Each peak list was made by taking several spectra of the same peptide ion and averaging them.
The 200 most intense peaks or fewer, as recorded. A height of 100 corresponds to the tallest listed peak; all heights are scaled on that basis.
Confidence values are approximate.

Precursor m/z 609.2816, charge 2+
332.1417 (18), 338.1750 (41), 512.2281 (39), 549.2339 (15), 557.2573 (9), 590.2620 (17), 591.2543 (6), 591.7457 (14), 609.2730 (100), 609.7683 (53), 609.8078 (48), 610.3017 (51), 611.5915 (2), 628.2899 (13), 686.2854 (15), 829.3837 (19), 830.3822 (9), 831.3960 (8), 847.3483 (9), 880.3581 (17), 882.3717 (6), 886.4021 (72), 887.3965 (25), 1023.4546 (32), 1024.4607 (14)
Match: GHHGPAAHDYR
Confidence: almost certain
Other contenders: nothing close
Formula: C52H72N20O15 | Share of listed intensity explained: 75% | Bonds covered: 6 of 10
Peak identities:
* 609.2730 = prec 2+
* 886.4021 = y8
* 609.7683 = prec 2+ iso1
* 338.1750 = y2
* 512.2281 = y9 2+
* 1023.4546 = y9
* 887.3965 = y8 iso1
* 829.3837 = y7
* 332.1417 = b3
* 880.3581 = b9
* 590.2620 = y4
* 1024.4607 = y9 iso1
* 628.2899 = b7
* 557.2573 = b6
* 830.3822 = y7 iso1
* 831.3960 = y7 iso2

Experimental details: Organism(s): Zea mays. Ions fragmented via CID.